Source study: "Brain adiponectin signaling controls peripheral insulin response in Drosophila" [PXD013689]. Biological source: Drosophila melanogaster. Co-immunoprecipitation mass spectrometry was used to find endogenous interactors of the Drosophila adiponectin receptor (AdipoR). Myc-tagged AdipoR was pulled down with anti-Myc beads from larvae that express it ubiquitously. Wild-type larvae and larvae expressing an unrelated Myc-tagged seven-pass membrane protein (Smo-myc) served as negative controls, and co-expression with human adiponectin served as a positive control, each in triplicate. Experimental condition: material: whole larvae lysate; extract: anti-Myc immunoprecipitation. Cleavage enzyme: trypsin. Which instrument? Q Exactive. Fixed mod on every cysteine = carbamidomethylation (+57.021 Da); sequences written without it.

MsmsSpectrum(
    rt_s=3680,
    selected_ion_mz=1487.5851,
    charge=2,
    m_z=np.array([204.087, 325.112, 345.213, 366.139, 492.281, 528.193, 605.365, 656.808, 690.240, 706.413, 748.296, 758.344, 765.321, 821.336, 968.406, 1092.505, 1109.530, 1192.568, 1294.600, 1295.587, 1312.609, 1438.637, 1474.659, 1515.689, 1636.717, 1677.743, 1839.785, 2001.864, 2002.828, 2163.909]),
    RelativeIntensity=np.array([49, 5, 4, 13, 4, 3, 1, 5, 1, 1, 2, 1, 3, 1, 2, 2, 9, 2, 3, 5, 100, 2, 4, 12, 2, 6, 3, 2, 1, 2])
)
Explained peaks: y3 at 345.213, y4 at 492.281, y5 at 605.365, y6 at 706.413, b6 at 765.321, b6-NH3 at 748.296, HexNAc at 204.087, HexHexNAc at 366.139, Hex2HexNAc at 528.193, Y1(2+) at 656.808, Y2(2+) at 758.344, Y0 at 1109.530, Y1 at 1312.609, Y2 at 1515.689, Y3 at 1677.743, Y4 at 1839.785
Peptide: CN(+1864.63)ETLFPTK (confidence 0.90)
Calculated monoisotopic mass: 2973.1565 Da | Precursor mass error: -0.3 ppm | Bond coverage: 4 of 8 | Protein match: Protein smoothened (smo, P91682) | Organism: Drosophila melanogaster | Stretches of unproven order: C1-E3, P7-K9